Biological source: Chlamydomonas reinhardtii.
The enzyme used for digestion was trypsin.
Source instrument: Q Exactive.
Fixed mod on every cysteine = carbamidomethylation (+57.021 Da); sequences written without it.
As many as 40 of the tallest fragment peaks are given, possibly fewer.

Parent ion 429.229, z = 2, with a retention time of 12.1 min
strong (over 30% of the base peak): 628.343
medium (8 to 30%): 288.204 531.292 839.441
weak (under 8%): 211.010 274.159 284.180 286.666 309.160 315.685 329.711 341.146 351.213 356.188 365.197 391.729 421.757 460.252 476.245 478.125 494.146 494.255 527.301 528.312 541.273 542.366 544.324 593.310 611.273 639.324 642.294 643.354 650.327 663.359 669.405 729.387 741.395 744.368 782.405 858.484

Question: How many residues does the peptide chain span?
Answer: It contains 9 residues.

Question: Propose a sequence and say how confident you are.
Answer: GATPAGDLR
Posterior probability: 0.99

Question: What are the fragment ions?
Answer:
mz,ion
628.343,y6
531.292,y5
288.204,y2
729.387,y7
460.252,y4
341.146,internal-PAGD
365.197,y7 2+
356.188,y7-H2O 2+
782.405,y8-H2O
309.160,b4-H2O

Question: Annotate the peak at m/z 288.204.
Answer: The peak at m/z 288.204 is the ion y2, which here means the last 2 residues (LR), charge 1+.